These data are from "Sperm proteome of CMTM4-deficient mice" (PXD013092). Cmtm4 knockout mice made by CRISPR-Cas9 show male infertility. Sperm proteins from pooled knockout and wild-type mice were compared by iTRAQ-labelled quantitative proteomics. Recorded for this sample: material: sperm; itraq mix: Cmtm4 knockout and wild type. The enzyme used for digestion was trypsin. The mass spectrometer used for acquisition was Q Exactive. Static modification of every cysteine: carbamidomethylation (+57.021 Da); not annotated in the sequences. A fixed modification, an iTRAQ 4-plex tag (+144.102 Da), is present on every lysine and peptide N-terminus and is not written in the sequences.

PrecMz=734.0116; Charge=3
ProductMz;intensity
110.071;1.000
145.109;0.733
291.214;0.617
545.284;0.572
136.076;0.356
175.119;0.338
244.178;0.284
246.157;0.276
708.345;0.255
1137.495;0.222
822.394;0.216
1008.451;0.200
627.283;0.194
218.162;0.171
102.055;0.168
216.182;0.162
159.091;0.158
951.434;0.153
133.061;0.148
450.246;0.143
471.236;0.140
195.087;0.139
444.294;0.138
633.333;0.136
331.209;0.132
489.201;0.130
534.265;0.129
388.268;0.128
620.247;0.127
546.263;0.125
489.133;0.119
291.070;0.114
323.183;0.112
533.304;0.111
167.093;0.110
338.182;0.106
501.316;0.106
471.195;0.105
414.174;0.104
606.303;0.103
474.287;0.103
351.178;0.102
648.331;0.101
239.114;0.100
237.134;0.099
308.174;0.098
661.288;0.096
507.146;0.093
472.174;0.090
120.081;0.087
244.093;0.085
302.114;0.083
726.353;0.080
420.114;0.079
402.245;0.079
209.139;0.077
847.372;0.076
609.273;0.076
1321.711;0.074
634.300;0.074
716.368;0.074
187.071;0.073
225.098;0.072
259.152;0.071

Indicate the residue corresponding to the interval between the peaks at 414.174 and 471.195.
The distance between the peaks is 57.021, which fits the residue mass of glycine (G), 57.021.

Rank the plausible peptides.
VWDYNEGEVTHVGVGHSGN [confident]

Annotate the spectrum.
E immonium = 102.055, H immonium = 110.071, y1 = 133.061, Y immonium = 136.076, cleaved tag = 145.109, W immonium = 159.091, a1 = 216.182, b1 = 244.178, int VTH = 338.182, int GVGH = 351.178, y4 = 414.174, y5 = 471.195, b3 = 545.284, y7-H2O = 609.273, y7 = 627.283, b4 = 708.345, y8 = 726.353, b5 = 822.394, b6 = 951.434, b7 = 1008.451, b8 = 1137.495

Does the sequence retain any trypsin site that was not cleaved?
Zero missed sites.

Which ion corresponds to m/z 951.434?
The peak at m/z 951.434 is assigned to b6, which represents the first 6 residues (VWDYNE), charge 1+.

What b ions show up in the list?
b1, b3, b4, b5, b6, b7 and b8.

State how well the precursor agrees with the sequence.
Referenced to the computed m/z of 734.0107, the error is +1.2 ppm.